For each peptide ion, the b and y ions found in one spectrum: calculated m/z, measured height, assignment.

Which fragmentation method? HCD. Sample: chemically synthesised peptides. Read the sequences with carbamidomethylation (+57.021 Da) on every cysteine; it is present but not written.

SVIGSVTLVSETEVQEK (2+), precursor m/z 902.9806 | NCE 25
147.113	4	y1
187.108	21	b2
276.155	8	y2
300.192	6	b3
357.213	11	b4
404.214	9	y3
444.245	8	b5
503.282	12	y4
543.314	7	b6
632.325	6	y5
644.361	8	b7
733.373	11	y6
757.445	6	b8
809.930	18	y15^2+
856.514	8	b9
862.415	22	y7
949.447	100	y8
1048.516	73	y9
1161.600	31	y10
1262.647	72	y11
1302.679	7	b13
1361.716	14	y12
1448.748	11	y13
1505.769	27	y14
1618.853	4	y15

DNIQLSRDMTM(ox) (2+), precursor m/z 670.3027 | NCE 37
166.053	25	y1
230.077	100	b2
343.161	13	b3
398.141	2	y3
669.269	3	y5
756.302	20	y6
869.386	23	y7
942.464	8	b8
997.444	18	y8
1110.528	4	y9

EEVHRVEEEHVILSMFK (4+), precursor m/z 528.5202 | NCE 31
147.113	33	y1
259.092	11	b2
294.181	34	y2
425.222	10	y3
425.530	7	b10^3+
440.220	3	b7^2+
458.553	2	b11^3+
487.778	2	y8^2+
496.248	7	b12^3+
512.254	46	y4
539.620	13	y13^3+
552.299	2	y9^2+
569.262	10	b9^2+
585.307	34	y14^3+
618.329	33	y15^3+
625.338	100	y5
637.792	56	b10^2+
651.321	3	b5
661.344	11	y16^3+
687.326	21	b11^2+
738.422	82	y6
743.868	10	b12^2+
800.410	3	b13^2+
837.490	15	y7
879.432	7	b7
1137.517	13	b9

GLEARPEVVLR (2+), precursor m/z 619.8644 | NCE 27
171.113	9	b2
175.119	31	y1
288.203	3	y2
300.155	5	b3
356.721	2	y6^2+
371.193	2	b4
387.271	2	y3
426.732	1	b8^2+
434.772	1	y7^2+
470.290	100	y8^2+
476.267	2	b9^2+
486.340	13	y4
527.294	12	b5
532.809	1	b10^2+
534.812	1	y9^2+
615.382	1	y5
712.435	33	y6
753.389	13	b7
852.457	7	b8
951.526	16	b9
1064.610	22	b10